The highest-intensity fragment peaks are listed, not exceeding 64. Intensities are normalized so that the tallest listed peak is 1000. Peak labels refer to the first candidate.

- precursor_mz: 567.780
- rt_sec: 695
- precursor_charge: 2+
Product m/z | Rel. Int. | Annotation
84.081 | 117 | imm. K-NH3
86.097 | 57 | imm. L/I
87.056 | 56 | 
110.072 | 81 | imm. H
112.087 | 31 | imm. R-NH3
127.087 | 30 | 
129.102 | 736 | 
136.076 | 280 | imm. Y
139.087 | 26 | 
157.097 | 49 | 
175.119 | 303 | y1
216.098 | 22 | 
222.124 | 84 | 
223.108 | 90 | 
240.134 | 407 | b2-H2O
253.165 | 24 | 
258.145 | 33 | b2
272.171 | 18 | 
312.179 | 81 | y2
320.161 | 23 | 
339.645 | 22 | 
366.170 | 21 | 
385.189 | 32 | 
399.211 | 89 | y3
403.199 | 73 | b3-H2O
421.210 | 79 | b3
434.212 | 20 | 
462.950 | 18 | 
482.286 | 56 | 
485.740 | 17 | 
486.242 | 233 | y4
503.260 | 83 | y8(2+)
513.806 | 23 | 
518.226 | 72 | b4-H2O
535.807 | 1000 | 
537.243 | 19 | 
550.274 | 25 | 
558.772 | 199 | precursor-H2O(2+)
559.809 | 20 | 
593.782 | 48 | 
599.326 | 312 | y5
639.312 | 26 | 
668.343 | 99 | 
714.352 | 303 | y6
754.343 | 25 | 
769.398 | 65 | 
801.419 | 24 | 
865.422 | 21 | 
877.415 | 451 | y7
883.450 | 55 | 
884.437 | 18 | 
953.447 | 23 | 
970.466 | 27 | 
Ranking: {"EKYDLSSHR": "99%"}
Calculated monoisotopic mass: 1133.5465 Da
Bond coverage: 8 of 8
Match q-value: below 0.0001
Protein match: Acyl-CoA ligase (FRAAL5525, Q0REF2)
Position in protein: 293-301
Stretches of unproven order: none

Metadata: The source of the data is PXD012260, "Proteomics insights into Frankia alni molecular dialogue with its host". Organism of origin: Frankia alni ACN14a. Conditions of this sample: strain: ACN14a. Digestion was done with trypsin. MS/MS acquired on Q Exactive.